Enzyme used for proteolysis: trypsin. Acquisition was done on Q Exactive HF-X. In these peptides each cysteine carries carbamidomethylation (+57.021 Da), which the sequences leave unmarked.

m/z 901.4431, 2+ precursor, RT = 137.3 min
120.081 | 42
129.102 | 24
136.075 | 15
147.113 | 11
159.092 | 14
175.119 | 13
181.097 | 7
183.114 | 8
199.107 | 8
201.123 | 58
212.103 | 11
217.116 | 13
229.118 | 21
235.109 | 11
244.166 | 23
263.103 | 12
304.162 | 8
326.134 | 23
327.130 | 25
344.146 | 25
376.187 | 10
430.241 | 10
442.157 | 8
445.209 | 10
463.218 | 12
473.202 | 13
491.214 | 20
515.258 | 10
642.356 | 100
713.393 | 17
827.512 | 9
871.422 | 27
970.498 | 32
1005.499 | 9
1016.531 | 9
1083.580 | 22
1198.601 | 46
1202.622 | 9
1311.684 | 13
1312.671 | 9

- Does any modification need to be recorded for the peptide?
  No reportable modification.

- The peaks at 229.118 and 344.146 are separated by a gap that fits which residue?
  Subtraction gives 115.028, which matches the residue mass of aspartate (D) (115.027).

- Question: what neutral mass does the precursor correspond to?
  Evaluating 2 × (m/z − 1.00728) gives 1800.872 Da.

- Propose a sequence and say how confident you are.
  EVDFIDIVNDPIQER (confidence 90%)

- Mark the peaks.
  - 120.081: immonium F
- 175.119: y1
- 201.123: a2
- 229.118: b2
- 235.109: internal DF-CO
- 263.103: internal DF
- 304.162: y2
- 326.134: b3-H2O
- 327.130: internal NDP
- 344.146: b3
- 376.187: internal DFI
- 463.218: a4
- 473.202: b4-H2O
- 491.214: b4
- 642.356: y5
- 871.422: y7
- 970.498: y8
- 1083.580: y9
- 1198.601: y10
- 1311.684: y11

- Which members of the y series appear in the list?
  y1, y2, y5, y7, y8, y9, y10 and y11.

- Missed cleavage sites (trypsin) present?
  No missed cleavages.